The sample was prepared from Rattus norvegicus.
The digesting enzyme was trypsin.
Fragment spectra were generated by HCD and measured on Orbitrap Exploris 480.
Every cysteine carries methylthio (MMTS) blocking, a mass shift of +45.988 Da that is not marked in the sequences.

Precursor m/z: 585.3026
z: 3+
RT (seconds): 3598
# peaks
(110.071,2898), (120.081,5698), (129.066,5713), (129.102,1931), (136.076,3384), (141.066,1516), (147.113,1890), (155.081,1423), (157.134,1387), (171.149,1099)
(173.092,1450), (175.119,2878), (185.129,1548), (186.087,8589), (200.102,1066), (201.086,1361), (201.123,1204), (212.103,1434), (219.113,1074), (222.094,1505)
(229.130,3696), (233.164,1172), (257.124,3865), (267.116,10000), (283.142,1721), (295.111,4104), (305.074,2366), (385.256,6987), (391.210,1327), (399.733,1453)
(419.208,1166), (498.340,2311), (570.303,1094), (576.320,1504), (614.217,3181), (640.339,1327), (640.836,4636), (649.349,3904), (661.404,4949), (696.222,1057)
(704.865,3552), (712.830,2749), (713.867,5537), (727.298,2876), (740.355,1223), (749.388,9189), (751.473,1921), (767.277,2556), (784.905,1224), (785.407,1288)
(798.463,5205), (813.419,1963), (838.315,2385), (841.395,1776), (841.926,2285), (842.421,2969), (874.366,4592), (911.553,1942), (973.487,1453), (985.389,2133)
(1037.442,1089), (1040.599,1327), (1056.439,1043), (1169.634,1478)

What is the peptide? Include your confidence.
1) AGGAAEQEELHYIPIR (confidence 0.99)

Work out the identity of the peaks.
y12^2 749.388, b3 186.087, y3 385.256, b2 129.066, y11^2 713.867, y6 798.463, y5 661.404, y10-NH3^2 640.836, y10^2 649.349, b4 257.124, a4 229.130, y11-H2O^2 704.865, imm. Y 136.076, y15^2 iso1 842.421, imm. H 110.071, y1 175.119, y4 498.340, y15^2 841.926, y14^2 813.419, y7 911.553, y9-H2O^2 576.320, y9 1169.634, y6^2 399.733, internal AE-CO 173.092, internal AE 201.086, y10-H2O^2 640.339, y8 1040.599, y13^2 iso1 785.407, y13^2 784.905, internal GAA 200.102

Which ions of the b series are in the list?
b2, b3 and b4.

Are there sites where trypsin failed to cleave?
No, none.